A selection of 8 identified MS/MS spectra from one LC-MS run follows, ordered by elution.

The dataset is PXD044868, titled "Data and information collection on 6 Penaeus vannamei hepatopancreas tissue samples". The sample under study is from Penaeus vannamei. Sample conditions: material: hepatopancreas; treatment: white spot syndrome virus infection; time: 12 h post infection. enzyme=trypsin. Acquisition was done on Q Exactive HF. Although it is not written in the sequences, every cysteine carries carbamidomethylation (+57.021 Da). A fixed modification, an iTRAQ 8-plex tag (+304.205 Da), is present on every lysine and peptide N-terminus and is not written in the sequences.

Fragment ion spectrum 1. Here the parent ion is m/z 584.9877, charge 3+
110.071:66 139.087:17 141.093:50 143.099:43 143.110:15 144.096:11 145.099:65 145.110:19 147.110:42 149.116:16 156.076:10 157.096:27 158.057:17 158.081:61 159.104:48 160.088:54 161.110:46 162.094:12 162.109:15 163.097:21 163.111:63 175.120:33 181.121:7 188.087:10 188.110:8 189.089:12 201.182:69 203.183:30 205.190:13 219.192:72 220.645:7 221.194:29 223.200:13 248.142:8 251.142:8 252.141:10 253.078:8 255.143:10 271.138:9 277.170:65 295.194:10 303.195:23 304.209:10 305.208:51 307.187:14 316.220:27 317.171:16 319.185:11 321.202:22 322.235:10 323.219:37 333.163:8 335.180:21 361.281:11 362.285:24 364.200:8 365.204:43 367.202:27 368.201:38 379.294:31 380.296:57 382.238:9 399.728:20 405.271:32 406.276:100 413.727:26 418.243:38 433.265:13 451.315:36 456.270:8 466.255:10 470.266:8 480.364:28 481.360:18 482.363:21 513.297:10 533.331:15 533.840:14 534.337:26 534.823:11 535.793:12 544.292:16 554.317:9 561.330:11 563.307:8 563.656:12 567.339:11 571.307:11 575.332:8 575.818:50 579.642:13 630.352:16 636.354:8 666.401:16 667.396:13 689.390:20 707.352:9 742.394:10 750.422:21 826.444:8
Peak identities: {"110.071": "immonium H", "405.271": "a1", "413.727": "b4++", "433.265": "b1", "451.315": "y1", "470.266": "b5++", "533.331": "a2", "561.330": "b2", "563.656": "precursor-CH4SO+++", "667.396": "y3", "689.390": "b3", "826.444": "b4"}
Assignment: QQQHIM(+15.99)SEK
Match confidence: 90%
Molecular formula: C60[13C]14H125N21[15N]2O23S; Error: -2.1 ppm; Share of listed intensity explained: 11%

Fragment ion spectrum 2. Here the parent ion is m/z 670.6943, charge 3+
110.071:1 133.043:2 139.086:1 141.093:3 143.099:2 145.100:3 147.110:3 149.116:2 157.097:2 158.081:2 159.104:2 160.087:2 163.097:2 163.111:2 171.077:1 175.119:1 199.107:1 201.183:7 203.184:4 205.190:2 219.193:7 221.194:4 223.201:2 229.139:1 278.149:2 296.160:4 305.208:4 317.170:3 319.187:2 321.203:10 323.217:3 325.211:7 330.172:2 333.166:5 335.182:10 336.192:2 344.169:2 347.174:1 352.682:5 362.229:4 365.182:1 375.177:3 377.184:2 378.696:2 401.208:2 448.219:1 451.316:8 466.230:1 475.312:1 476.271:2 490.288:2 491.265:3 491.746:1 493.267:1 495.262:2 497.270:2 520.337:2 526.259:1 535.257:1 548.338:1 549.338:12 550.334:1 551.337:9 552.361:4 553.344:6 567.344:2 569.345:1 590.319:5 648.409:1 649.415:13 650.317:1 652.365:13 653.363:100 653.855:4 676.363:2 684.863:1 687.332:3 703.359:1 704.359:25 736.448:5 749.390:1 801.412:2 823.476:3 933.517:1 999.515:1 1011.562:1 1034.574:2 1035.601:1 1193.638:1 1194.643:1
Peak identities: {"278.149": "internal PPT-H2O", "296.160": "internal PPT", "305.208": "cleaved tag", "325.211": "y3++", "362.229": "b1", "451.316": "y1", "476.271": "b2", "497.270": "y7-H2O++", "552.361": "y2", "590.319": "b3", "649.415": "y3", "653.855": "y10++", "676.363": "a4", "687.332": "b4-NH3", "704.359": "b4", "736.448": "y4", "801.412": "b5", "823.476": "y5", "999.515": "b7", "1011.562": "y7"}
Assignment: GNNNPPTSTSSPTK
Match confidence: 99%
Molecular formula: C70[13C]14H140N24[15N]2O30; Error: -1.4 ppm; Share of listed intensity explained: 26%

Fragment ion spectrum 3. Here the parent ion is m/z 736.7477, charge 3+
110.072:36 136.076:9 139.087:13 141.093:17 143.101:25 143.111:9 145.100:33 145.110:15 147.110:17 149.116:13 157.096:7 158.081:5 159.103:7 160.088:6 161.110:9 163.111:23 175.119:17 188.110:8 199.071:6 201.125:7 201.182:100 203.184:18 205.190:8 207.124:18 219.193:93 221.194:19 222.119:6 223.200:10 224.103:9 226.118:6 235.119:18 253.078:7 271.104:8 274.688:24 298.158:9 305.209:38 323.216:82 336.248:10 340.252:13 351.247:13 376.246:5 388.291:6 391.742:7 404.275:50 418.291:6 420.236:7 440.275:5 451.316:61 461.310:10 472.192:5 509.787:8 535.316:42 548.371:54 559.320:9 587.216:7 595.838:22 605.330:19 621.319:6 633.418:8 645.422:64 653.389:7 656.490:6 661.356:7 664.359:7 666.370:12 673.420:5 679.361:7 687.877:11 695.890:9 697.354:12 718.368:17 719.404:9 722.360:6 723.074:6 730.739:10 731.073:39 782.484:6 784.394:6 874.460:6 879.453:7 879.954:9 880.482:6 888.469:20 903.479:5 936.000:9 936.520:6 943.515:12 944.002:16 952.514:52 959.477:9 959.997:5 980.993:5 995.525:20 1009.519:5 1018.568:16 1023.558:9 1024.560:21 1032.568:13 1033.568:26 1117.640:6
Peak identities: {"451.316": "y1", "461.310": "b1", "509.787": "b6++", "559.320": "b7++", "595.838": "y7++", "730.739": "precursor-H2O+++", "731.073": "precursor-NH3+++", "874.460": "y12++", "879.453": "b12++", "879.954": "b12++ isotope", "1018.568": "b6", "1117.640": "b7"}
Assignment: RIPMSEVPREEEK
Match confidence: 90%
Molecular formula: C81[13C]14H162N26[15N]2O29S; Error: +0.9 ppm; Share of listed intensity explained: 12%

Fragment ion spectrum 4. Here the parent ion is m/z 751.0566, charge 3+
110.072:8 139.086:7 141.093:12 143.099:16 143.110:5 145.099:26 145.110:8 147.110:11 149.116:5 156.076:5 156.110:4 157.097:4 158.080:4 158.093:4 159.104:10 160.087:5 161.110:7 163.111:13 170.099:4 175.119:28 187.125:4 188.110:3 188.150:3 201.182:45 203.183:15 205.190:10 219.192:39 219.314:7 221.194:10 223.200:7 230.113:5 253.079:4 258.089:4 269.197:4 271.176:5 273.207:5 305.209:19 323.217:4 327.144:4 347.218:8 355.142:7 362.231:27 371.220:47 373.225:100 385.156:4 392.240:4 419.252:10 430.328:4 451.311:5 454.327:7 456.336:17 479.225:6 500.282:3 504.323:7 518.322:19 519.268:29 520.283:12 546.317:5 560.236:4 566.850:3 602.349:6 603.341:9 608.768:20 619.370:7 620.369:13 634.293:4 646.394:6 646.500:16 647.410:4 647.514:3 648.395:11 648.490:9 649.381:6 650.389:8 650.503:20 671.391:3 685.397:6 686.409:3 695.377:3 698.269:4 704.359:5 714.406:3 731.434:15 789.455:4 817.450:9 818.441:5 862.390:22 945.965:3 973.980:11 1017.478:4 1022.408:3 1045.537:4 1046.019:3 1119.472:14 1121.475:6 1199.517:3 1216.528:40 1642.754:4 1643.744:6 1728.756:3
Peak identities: {"158.093": "y1-NH3", "175.119": "y1", "271.176": "y2-NH3", "355.142": "internal PPC", "362.231": "b1", "518.322": "b5++", "519.268": "y4", "546.317": "b3", "560.236": "y9++", "566.850": "b6++", "603.341": "b4", "608.768": "y10++", "634.293": "y5", "862.390": "y7", "973.980": "b13-NH3++", "1022.408": "y8", "1119.472": "y9", "1199.517": "y10-NH3", "1216.528": "y10"}
Assignment: GPSGKPPCPMDCAIR
Match confidence: 99%
Molecular formula: C81[13C]14H159N27[15N]2O27S3; Error: -2.4 ppm; Share of listed intensity explained: 25%

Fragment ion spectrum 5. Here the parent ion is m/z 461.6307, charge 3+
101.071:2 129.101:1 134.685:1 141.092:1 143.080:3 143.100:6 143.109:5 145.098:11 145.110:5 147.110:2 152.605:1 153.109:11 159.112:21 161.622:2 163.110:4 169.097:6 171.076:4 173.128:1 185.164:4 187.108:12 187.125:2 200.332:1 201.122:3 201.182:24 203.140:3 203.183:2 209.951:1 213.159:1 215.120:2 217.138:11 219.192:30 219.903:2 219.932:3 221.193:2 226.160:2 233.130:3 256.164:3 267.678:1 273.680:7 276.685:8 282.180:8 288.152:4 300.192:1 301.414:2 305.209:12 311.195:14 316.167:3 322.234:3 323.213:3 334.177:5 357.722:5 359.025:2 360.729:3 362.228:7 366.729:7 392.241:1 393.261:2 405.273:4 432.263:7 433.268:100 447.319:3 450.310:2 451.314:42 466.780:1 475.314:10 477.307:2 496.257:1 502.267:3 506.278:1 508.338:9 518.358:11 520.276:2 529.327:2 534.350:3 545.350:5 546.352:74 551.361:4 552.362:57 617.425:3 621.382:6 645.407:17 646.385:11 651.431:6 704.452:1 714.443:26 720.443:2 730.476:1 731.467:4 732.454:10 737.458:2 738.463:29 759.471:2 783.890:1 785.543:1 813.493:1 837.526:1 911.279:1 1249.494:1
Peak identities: {"101.071": "immonium Q", "159.112": "internal VS-CO", "169.097": "internal VS-H2O", "173.128": "internal VT-CO", "185.164": "internal LV-CO", "187.108": "internal VS", "201.122": "internal VT", "213.159": "internal LV", "226.160": "y1++", "267.678": "y2-H2O++", "276.685": "y2++", "282.180": "internal LVS-H2O", "288.152": "internal SVT", "300.192": "internal LVS", "305.209": "cleaved tag", "360.729": "y4-H2O++", "405.273": "a1", "433.268": "b1", "451.314": "y1", "518.358": "a2", "529.327": "b2-NH3", "534.350": "y2-H2O", "546.352": "b2", "552.362": "y2", "617.425": "a3", "651.431": "y3", "704.452": "a4", "714.443": "b4-H2O", "720.443": "y4-H2O", "732.454": "b4", "738.463": "y4", "837.526": "y5"}
Assignment: QLVSVTK
Match confidence: 99%
Molecular formula: C48[13C]14H111N15[15N]2O17; Error: -3.7 ppm; Share of listed intensity explained: 60%

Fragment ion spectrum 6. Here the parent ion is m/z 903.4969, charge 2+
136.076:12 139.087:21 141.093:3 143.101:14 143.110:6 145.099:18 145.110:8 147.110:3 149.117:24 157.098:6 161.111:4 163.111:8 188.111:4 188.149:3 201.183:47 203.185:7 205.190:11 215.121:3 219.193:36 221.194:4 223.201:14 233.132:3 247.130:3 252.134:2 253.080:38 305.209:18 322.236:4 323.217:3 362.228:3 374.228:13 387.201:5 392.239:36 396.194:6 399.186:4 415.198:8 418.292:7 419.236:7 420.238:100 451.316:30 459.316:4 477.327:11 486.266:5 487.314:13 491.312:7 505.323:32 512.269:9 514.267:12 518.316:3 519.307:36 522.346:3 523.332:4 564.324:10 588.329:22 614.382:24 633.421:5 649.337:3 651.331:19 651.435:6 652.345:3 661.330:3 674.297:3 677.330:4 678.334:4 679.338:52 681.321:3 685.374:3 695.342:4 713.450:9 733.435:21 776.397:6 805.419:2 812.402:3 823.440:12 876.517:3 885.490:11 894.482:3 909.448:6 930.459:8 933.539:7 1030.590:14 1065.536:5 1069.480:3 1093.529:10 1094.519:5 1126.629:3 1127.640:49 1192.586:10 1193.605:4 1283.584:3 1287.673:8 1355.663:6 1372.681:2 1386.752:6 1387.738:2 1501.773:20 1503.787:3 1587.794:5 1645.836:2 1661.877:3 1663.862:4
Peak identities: {"136.076": "immonium Y", "252.134": "internal PPG", "392.239": "a1", "415.198": "internal PPGY", "420.238": "b1", "451.316": "y1", "491.312": "a2", "514.267": "internal PPGYV", "519.307": "b2", "564.324": "y7++", "614.382": "y2", "661.330": "b3-H2O", "677.330": "internal PPGYVY", "679.338": "b3", "713.450": "y3", "776.397": "b4", "876.517": "y4", "894.482": "precursor-H2O++", "930.459": "b6", "933.539": "y5", "1030.590": "y6", "1065.536": "a7", "1093.529": "b7", "1127.640": "y7", "1192.586": "b8", "1287.673": "y8", "1355.663": "b9", "1386.752": "y9"}
Assignment: DVCPPGYVYK
Match confidence: 90%
Molecular formula: C69[13C]14H128N18[15N]2O22S; Error: +8.3 ppm; Share of listed intensity explained: 43%

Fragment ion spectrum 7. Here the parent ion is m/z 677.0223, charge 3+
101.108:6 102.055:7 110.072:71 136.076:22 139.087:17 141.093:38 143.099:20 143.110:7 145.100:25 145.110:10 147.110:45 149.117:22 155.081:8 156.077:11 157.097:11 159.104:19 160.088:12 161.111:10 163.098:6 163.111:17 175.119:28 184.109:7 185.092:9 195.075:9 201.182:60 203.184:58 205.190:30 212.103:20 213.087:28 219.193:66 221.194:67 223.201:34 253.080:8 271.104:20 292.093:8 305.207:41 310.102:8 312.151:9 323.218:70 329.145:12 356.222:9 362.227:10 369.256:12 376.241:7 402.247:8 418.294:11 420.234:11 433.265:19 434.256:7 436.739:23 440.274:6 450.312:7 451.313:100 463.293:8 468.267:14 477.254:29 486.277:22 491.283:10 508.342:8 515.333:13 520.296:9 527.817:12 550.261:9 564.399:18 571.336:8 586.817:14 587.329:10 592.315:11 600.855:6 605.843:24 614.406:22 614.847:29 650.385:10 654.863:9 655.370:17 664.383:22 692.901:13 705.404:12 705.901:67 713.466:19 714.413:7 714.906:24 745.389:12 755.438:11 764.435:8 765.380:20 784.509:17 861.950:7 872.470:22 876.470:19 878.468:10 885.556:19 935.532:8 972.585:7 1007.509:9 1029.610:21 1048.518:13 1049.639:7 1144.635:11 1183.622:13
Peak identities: {"102.055": "immonium E", "433.265": "b1", "451.313": "y1", "468.267": "y5++", "520.296": "b2", "564.399": "y2", "765.380": "b4", "878.468": "b5", "935.532": "y5", "1007.509": "b6"}
Assignment: QSMNLESPNCLK
Match confidence: 90%
Molecular formula: C71[13C]14H145N23[15N]2O27S2; Error: -7.0 ppm; Share of listed intensity explained: 11%

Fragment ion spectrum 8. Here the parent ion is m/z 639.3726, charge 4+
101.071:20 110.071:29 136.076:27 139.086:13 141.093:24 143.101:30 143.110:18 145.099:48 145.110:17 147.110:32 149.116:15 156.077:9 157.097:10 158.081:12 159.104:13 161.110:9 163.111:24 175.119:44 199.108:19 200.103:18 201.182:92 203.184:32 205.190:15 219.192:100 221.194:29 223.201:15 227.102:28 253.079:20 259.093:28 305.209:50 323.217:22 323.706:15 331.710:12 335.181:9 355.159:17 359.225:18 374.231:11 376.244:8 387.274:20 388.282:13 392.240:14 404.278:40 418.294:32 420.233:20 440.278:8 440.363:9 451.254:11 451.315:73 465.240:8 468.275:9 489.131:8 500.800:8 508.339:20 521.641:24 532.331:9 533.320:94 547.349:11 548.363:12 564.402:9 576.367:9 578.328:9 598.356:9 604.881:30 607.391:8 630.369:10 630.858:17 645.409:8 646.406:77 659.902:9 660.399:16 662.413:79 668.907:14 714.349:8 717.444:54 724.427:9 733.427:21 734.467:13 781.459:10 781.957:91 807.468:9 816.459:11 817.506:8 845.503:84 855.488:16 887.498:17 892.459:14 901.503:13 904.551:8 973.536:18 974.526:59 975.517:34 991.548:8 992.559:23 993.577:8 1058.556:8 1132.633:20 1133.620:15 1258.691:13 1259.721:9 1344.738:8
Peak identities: {"101.071": "immonium Q", "305.209": "cleaved tag", "331.710": "y3++", "355.159": "internal PEQ", "404.278": "b1", "451.315": "y1", "521.641": "y9+++", "533.320": "b2", "547.349": "y2-H2O", "576.367": "y5++", "604.881": "y6++", "646.406": "b3", "660.399": "y7-NH3++", "662.413": "y3", "668.907": "y7++", "717.444": "b4", "724.427": "y8-H2O++", "733.427": "y8++", "781.957": "y9++", "817.506": "a5", "845.503": "b5", "855.488": "y10++", "901.503": "internal PEQGGK", "992.559": "b6"}
Assignment: VEIAQFPEQGGKPNK
Match confidence: 99%
Molecular formula: C94[13C]21H188N29[15N]3O32; Error: -2.7 ppm; Share of listed intensity explained: 38%